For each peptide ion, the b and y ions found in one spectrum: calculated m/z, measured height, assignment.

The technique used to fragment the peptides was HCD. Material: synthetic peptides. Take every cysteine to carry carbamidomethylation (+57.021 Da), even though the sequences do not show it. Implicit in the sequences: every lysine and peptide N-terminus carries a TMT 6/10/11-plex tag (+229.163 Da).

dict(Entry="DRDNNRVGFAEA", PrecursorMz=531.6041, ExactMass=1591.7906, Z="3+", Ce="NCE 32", mz_array=[977.480,863.437,752.379,749.394,687.857,652.339,624.808,616.325,593.293,500.760,422.709,365.688,345.197,308.666,290.135,251.153,219.098], intensity_array=[19.1,4.8,57.2,9.5,38.1,14.3,23.8,4.8,4.8,33.3,14.3,9.5,19.1,100.0,9.5,14.3,14.3], annotation=["y9","y8","b11^2","y7","b10^2","b9^2","y11^2","b3","y6","b6^2","b5^2","b4^2","b1","b3^2","y3","b2^2","y2"])

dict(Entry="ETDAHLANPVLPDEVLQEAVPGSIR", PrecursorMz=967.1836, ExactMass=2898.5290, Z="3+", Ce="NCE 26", mz_array=[1818.996,1622.875,1509.791,1412.738,1390.753,1297.711,1277.669,1186.121,1168.668,1136.587,1101.068,1081.548,1069.600,1036.547,972.517,967.505,956.516,915.975,910.002,896.468,866.441,828.457,811.941,801.920,783.383,755.399,699.415,695.880,646.325,639.338,628.378,589.804,575.287,541.277,529.309,484.256,448.737,392.195,175.119], intensity_array=[2.0,5.0,28.0,1.0,5.0,2.0,3.0,11.0,2.0,8.0,5.0,9.0,6.0,4.0,5.0,100.0,6.0,7.0,5.0,3.0,4.0,5.0,3.0,2.0,3.0,6.0,5.0,50.0,2.0,41.0,5.0,15.0,4.0,37.0,31.0,8.0,6.0,7.0,1.0], annotation=["y17","y15","y14","y13","b11","y12","b10","b20^2","y11","b19^2","b18^2","b8","y10","b17^2","b16^2","b7","y9","b15^2","y17^2","b6","b14^2","y8","y15^2","b13^2","b5","y14^2","y7","b11^2","b4","b10^2","y6","b9^2","b3","b8^2","y5","b7^2","b6^2","b5^2","y1"])

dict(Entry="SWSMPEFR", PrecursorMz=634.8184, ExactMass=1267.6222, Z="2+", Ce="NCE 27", mz_array=[1094.518,952.435,947.449,766.355,721.354,679.323,590.314,548.283,503.282,322.187,317.202,175.119], intensity_array=[6.0,6.0,59.0,5.0,24.0,3.0,8.0,7.0,5.0,100.0,9.0,16.0], annotation=["b7","y7","b6","y6","b4","y5","b3","y4","b2","y2","b1","y1"])

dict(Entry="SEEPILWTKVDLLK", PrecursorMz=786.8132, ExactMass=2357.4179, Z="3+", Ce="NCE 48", mz_array=[1084.588,898.508,878.998,816.539,787.508,785.424,730.966,717.471,672.340,637.926,602.444,575.287,489.360,446.245,376.276,317.202], intensity_array=[3.0,30.0,7.0,11.0,2.0,54.0,4.0,19.0,55.0,3.0,39.0,100.0,23.0,88.0,68.0,43.0], annotation=["b7","b6","b11^2","y5","y9^2","b5","y8^2","y4","b4","y7^2","y3","b3","y2","b2","y1","b1"])

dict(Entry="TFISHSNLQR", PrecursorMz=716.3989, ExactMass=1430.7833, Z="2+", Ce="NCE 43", mz_array=[1101.580,1016.536,954.512,902.493,841.427,815.461,754.395,678.402,617.337,591.370,565.314,530.305,508.772,478.286,451.750,416.262,408.234,331.218,303.178,175.119], intensity_array=[32.0,10.0,31.0,6.0,57.0,15.0,26.0,100.0,26.0,70.0,11.0,11.0,44.0,81.0,31.0,15.0,39.0,80.0,20.0,82.0], annotation=["y9","b7","y8","b6","y7","b5","y6","b4","y5","b3","b8^2","y4","b7^2","b2","b6^2","y3","b5^2","b1","y2","y1"])